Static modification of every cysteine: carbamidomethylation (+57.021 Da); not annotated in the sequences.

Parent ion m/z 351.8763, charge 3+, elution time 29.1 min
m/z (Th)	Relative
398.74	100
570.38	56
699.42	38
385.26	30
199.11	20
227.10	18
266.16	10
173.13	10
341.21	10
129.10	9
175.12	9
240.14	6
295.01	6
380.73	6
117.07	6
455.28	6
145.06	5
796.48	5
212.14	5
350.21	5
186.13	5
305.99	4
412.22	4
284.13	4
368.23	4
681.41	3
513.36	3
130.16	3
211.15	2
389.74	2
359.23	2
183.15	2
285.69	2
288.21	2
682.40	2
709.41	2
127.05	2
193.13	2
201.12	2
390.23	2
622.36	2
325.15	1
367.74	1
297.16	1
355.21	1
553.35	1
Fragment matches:
175.12 → y1 +R
288.21 → y2 +L
385.26 → y3 +P
193.13 → y3++
513.36 → y4 +K
570.38 → y5 +G
285.69 → y5++
699.42 → y6 +E
350.21 → y6++
796.48 → y7 +P
398.74 → y7++
266.16 → y7+++
455.28 → y8++ +I
145.06 → b2 +GS
368.23 → y3-NH3
553.35 → y5-NH3
681.41 → y6-H2O
341.21 → y6-H2O++
389.74 → y7-H2O++
127.05 → b2-H2O
240.14 → b3-H2O
117.07 → a2
173.13 → int. SI-CO
183.15 → int. IP-CO
186.13 → int. GK
199.11 → int. PE-CO
201.12 → int. SI
211.15 → int. IP
227.10 → int. PE
284.13 → int. PEG
412.22 → int. PEGK
622.36 → int. PEGKPL
Interpretation: GSIPEGKPLR
Confidence: confident, 99%
Modified residues: none | Theoretical neutral mass: 1052.5978 Da | Matched intensity: 89% | Bonds covered: 8 of 9 | Protein match: Arf-GAP domain and FG repeat-containing protein 2 (AGFG2, O95081) | Protein positions: 167-176 | Observed mass: 1052.607 Da

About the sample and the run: Material from Homo sapiens was analysed. Fragmented by HCD.